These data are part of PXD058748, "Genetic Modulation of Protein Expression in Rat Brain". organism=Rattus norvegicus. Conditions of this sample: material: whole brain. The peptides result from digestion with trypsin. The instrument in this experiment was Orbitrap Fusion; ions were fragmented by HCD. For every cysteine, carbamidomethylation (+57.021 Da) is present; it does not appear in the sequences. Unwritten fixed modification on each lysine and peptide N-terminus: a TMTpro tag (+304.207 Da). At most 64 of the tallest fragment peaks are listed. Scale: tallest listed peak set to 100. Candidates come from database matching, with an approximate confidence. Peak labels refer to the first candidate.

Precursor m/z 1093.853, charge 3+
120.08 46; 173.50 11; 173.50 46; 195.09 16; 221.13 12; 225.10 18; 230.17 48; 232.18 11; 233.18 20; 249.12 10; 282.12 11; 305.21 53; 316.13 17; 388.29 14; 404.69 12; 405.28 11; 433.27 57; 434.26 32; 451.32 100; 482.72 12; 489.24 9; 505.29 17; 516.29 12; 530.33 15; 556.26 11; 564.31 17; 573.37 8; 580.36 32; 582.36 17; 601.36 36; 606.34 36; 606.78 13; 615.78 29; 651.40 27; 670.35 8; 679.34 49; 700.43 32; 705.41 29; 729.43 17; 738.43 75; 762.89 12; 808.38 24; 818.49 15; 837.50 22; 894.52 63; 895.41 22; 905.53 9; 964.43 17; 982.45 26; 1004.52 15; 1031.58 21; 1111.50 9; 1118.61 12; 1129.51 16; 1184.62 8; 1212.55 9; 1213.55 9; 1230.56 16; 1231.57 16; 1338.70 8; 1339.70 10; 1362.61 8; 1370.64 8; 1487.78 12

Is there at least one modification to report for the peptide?
No, nothing to report.

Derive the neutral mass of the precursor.
3278.537 Da. Working: subtract the proton mass 1.00728 from the m/z, then multiply by 3.

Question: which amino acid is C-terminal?
K, that is, lysine.

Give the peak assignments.
F immonium (120.08), HG internal (195.09), FT-CO internal (221.13), SH internal (225.10), FT internal (249.12), SHG internal (282.12), whole tag (305.21), a1 (405.28), b1 (433.27), y1 (451.32), y7^2 (516.29), b2 (564.31), y2 (580.36), y3 (651.40), b3 (679.34), y4 (738.43), b4 (808.38), y5 (837.50), y6 (894.52), b5 (895.41), b6-H2O (964.43), b6 (982.45), y7 (1031.58), b7-H2O (1111.50), y8 (1118.61), b7 (1129.51), b8-H2O (1212.55), b8-H2O 13C (1213.55), b8 (1230.56), b8 13C (1231.57), y10 (1338.70), y10 13C (1339.70)

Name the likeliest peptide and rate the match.
#1 QMDESSFTMTFFGQGYSHGVSAEK (confidence 0.99)

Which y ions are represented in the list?
y1, y2, y3, y4, y5, y6, y7, y8 and y10.

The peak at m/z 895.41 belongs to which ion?
Assignment for m/z 895.41: b5, i.e. the first 5 residues (QMDES), charge 1+.